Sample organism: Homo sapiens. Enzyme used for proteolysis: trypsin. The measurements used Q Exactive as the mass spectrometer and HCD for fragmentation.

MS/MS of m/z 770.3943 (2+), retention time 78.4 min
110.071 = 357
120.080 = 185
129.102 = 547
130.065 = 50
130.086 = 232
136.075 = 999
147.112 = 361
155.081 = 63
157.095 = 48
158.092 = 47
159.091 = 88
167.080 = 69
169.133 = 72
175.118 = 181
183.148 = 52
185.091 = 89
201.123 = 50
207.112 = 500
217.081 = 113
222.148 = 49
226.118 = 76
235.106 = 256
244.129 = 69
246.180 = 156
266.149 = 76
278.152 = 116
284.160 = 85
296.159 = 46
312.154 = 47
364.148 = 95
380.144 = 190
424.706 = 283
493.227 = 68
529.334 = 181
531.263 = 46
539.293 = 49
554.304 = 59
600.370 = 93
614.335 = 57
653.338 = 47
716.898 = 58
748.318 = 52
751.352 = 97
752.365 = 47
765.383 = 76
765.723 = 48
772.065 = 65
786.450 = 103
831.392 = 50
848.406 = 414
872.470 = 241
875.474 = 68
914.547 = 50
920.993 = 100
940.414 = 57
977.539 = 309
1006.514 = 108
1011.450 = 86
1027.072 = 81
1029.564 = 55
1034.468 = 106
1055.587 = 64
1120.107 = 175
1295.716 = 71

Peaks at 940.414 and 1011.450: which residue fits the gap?
The gap comes to 71.036. The residue that fits is alanine (A), residue mass 71.037.

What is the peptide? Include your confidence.
AYEFDKWAPSVVK - firm, 99%

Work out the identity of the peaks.
imm. F = 120.08, y1-H2O = 129.10, y1-NH3 = 130.09, imm. Y = 136.08, y1 = 147.11, internal PS-CO = 157.10, imm. W = 159.09, internal PS-H2O = 167.08, internal PS = 185.09, a2 = 207.11, b2 = 235.11, internal DK = 244.13, y2 = 246.18, internal PSV-H2O = 266.15, internal PSV = 284.16, b3 = 364.15, y5 = 529.33, y6 = 600.37, y11²⁺ = 653.34, y7 = 786.45, y8 = 914.55, b7 = 940.41, b8 = 1011.45, y9 = 1029.56